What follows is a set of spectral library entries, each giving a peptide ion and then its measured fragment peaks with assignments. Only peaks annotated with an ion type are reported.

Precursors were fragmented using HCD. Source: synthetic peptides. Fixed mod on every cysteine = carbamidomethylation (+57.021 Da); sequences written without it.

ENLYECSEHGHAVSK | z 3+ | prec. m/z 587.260
102.05;178 <a1>
129.10;1120 <y1-H2O>
136.08;1209 <imm. Y>
226.08;1184 <b2-H2O>
227.07;430 <b2-NH3>
234.14;1127 <y2>
244.09;1523 <b2>
339.16;2057 <b3-H2O>
357.18;610 <b3>
468.54;542 <y12(3+)>
476.23;644 <y9(2+)>
502.24;431 <b4-H2O>
556.25;3629 <y10(2+)>
581.26;1008 <p-H2O(3+)>
598.33;646 <y6>
611.77;3187 <y11-H2O(2+)>
620.77;9322 <y11(2+)>
693.30;870 <y12-H2O(2+)>
702.30;10000 <y12(2+)>
750.33;451 <y13-NH3(2+)>
758.85;3311 <y13(2+)>
815.87;542 <y14(2+)>
Match confidence: firm, 99%

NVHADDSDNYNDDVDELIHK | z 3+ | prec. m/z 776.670
110.07;2673 <imm. H>
129.10;691 <y1-H2O>
130.09;894 <y1-NH3>
136.08;10000 <imm. Y>
147.11;1498 <y1>
186.12;1573 <a2>
209.10;661 <internal HA>
230.08;886 <internal DN>
250.12;703 <internal NY-CO>
251.15;513 <internal IH>
266.16;2546 <y2-H2O>
278.11;810 <internal NY>
284.17;5874 <y2>
333.17;1470 <b3-H2O>
345.10;571 <internal NDD>
351.17;2393 <b3>
358.16;704 <internal DEL>
397.25;1669 <y3>
422.21;1127 <b4>
510.34;1008 <y4>
537.24;1050 <b5>
566.22;611 <b10(2+)>
639.38;1818 <y5>
652.27;1238 <b6>
739.30;1038 <b7>
754.41;4150 <y6>
853.48;1709 <y7>
854.32;3855 <b8>
950.35;500 <b9-H2O>
951.35;678 <b9-NH3>
1065.53;488 <y9-H2O>
1083.54;2642 <y9>
1131.44;1494 <b10>
1180.55;1104 <y10-NH3>
1197.57;2747 <y10>
1475.53;555 <b13>
Match confidence: firm, 99%

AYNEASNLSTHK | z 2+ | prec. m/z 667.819
110.07;1157 <imm. H>
129.10;384 <y1-H2O>
130.09;406 <y1-NH3>
136.08;8086 <imm. Y>
147.11;672 <y1>
202.08;310 <internal SN>
207.11;10000 <a2>
216.10;1354 <internal NE-CO>
226.08;1416 <internal NE-H2O>
235.11;2969 <b2>
239.11;963 <internal TH>
244.09;2617 <internal NE>
266.16;1814 <y2-H2O>
273.12;255 <internal ASN>
278.11;1493 <internal YN>
284.17;3203 <y2>
297.12;477 <internal NEA-H2O>
315.13;1274 <internal NEA>
315.17;307 <internal SNL>
326.15;464 <internal STH>
349.15;1307 <b3>
367.21;330 <y3-H2O>
385.22;1787 <y3>
407.15;386 <internal YNE>
454.24;446 <y4-H2O>
461.16;468 <b4-NH3>
472.25;3115 <y4>
478.19;548 <b4>
484.74;331 <y9-H2O(2+)>
585.33;1209 <y5>
682.35;276 <y6-NH3>
699.38;1287 <y6>
768.40;560 <y7-H2O>
769.39;315 <y7-NH3>
786.41;4141 <y7>
839.43;707 <y8-H2O>
840.42;412 <y8-NH3>
857.45;4585 <y8>
968.48;735 <y9-H2O>
986.49;1858 <y9>
1082.52;372 <y10-H2O>
1083.50;803 <y10-NH3>
1100.53;2404 <y10>
Match confidence: firm, 99%

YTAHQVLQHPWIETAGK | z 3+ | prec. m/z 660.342
110.07;10000 <imm. H>
129.10;3654 <y1-H2O>
130.09;1990 <y1-NH3>
136.08;3298 <imm. Y>
147.11;3322 <y1>
173.09;1403 <internal TA>
204.13;2851 <y2>
209.10;1445 <internal AH>
237.12;1757 <a2>
247.11;2484 <b2-H2O>
275.17;1252 <y3>
284.14;1845 <internal PW>
376.22;1634 <y4>
451.24;7715 <y8(2+)>
473.21;1497 <b4>
505.26;2266 <y5>
539.77;2186 <b9(2+)>
548.63;3539 <y14(3+)>
572.30;1622 <y15(3+)>
572.64;2573 <y15(3+) 13C>
601.27;3317 <b5>
618.34;3207 <y6>
640.34;1567 <y11(2+)>
654.33;1591 <p-H2O(3+)>
654.67;2868 <p-NH3(3+)>
689.88;1506 <y12(2+)>
745.39;2285 <y13-NH3(2+)>
753.90;3191 <y13(2+)>
804.42;3268 <y7>
813.42;2500 <b7>
822.43;2669 <y14(2+)>
844.43;2252 <b14-NH3(2+)>
857.95;2011 <y15(2+)>
901.48;9700 <y8>
941.50;4508 <b8>
1078.55;2720 <b9>
Match confidence: firm, 99%

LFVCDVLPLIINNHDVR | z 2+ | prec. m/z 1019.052
175.12;840 <y1>
261.16;599 <b2>
274.19;875 <y2>
526.27;423 <y4>
635.28;520 <b5>
734.36;2954 <b6>
754.37;1629 <y6>
829.43;605 <b7-H2O>
839.44;1374 <y14(2+)>
847.44;4145 <b7>
867.44;1936 <y7>
888.98;1922 <y15(2+)>
962.50;432 <y16(2+)>
980.53;793 <y8>
1010.55;4090 <p-NH3(2+)>
1170.67;467 <b10>
1190.66;10000 <y10>
1303.76;2646 <y11>
1402.81;707 <y12>
1677.88;560 <y14>
1763.90;610 <b15>
Match confidence: firm, 99%

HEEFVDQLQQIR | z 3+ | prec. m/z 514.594
101.07;801 <imm. Q>
110.07;3779 <imm. H>
120.08;1768 <imm. F>
158.09;615 <y1-NH3>
175.12;3574 <y1>
215.10;542 <internal VD>
239.11;1345 <a2>
242.15;491 <internal QL>
244.09;1153 <internal DQ>
249.10;742 <b2-H2O>
257.12;404 <internal QQ>
259.09;317 <internal EE>
267.11;4573 <b2>
271.18;643 <y2-NH3>
277.12;312 <internal EF>
288.20;1564 <y2>
370.21;562 <internal QLQ>
378.14;2578 <b3-H2O>
388.15;360 <internal EEF-H2O>
396.15;3618 <b3>
398.25;530 <y3-H2O>
399.23;803 <y3-NH3>
406.16;465 <internal EEF>
416.26;3792 <y3>
525.21;481 <b4-H2O>
526.31;999 <y4-H2O>
527.29;2440 <y4-NH3>
543.22;7407 <b4>
544.32;10000 <y4>
614.29;1235 <a5>
624.27;283 <b5-H2O>
640.38;298 <y5-NH3>
642.29;3218 <b5>
657.40;4766 <y5>
739.30;310 <b6-H2O>
757.31;2771 <b6>
768.43;2275 <y6-NH3>
785.46;1142 <y6>
867.36;460 <b7-H2O>
868.35;283 <b7-NH3>
883.46;413 <y7-NH3>
885.37;1560 <b7>
900.49;1115 <y7>
Match confidence: firm, 99%